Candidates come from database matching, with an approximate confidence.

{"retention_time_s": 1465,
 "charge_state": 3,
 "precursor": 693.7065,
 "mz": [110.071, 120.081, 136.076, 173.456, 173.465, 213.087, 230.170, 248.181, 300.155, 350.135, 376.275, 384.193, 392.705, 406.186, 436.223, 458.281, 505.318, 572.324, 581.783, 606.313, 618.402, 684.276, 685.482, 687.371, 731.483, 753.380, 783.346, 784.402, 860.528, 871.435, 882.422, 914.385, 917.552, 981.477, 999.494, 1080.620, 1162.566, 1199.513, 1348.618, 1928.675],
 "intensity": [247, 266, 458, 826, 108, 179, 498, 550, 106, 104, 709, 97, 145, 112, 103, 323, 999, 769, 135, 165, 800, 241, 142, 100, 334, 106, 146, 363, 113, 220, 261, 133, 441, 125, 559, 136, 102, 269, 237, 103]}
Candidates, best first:
1. [+229.1629]-K[+100.0160]NPDSQYGELIEK[+229.1629] (90%)
Formula: C86[13C]8H149N19[15N]2O31 | Calculated monoisotopic mass: 2078.0937 Da | Mass error: +1.9 ppm | Intensity explained: 68% | Cleavages seen: 11 of 12 | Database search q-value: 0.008 | Protein: UMP-CMP kinase (CMPK1, P30085) | Residues: 43-55 | Measured neutral mass: 2078.098 Da
Ion assignments: y1 (376.275); y2 (505.318); y3 (618.402); y4 (731.483); y5 (860.528); y6 (917.552); y7 (1080.620); b1 (458.281); b2 (572.324); b4 (784.402); b4++ (392.705); b5 (871.435); b5++ (436.223); b6 (999.494); b7 (1162.566); b7++ (581.783); b9 (1348.618); b4-NH3++ (384.193); b6-H2O (981.477); internal-PD (213.087); internal-GEL (300.155); internal-YGE (350.135); imm. Y (136.076); intact tag (230.170)

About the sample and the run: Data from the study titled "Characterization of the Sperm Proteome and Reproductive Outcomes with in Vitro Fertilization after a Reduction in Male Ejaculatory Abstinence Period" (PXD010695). Species sampled: Homo sapiens. Experimental condition: material: sperm from semen; clinical group: normal. Proteins were digested with trypsin. Fragmentation: HCD; instrument: Orbitrap Fusion.